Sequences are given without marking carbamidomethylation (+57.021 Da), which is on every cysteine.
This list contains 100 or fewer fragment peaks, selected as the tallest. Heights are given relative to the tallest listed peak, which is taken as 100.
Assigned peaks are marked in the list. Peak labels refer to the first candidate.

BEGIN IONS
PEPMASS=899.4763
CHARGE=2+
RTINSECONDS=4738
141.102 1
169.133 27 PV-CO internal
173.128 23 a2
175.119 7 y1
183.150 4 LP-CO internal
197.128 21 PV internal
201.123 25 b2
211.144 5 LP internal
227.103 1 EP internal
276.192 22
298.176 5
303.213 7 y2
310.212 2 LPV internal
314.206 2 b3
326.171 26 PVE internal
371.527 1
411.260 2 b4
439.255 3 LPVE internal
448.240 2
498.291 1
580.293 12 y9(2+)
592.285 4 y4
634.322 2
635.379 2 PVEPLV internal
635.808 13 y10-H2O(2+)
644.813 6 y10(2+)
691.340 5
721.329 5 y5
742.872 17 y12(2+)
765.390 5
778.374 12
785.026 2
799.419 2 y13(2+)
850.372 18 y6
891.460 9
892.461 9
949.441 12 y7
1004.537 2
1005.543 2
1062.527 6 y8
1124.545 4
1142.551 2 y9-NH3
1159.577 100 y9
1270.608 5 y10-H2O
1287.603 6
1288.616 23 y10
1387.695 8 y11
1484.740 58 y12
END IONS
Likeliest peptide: SLLPVEPLVEECEKR
Match probability: 99%
Monoisotopic mass: 1796.9342 Da | Precursor mass error: +2.1 ppm | Intensity explained: 83% | Backbone bonds with an ion: 12 of 14 | Order not shown by the fragments: S1-L2, C12-E13

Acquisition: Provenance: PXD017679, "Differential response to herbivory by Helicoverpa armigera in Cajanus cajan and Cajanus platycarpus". The sample was prepared from Cajanus cajan. Sample conditions: material: leaf. Enzyme used for proteolysis: trypsin. Mass spectrometer used: Q Exactive HF.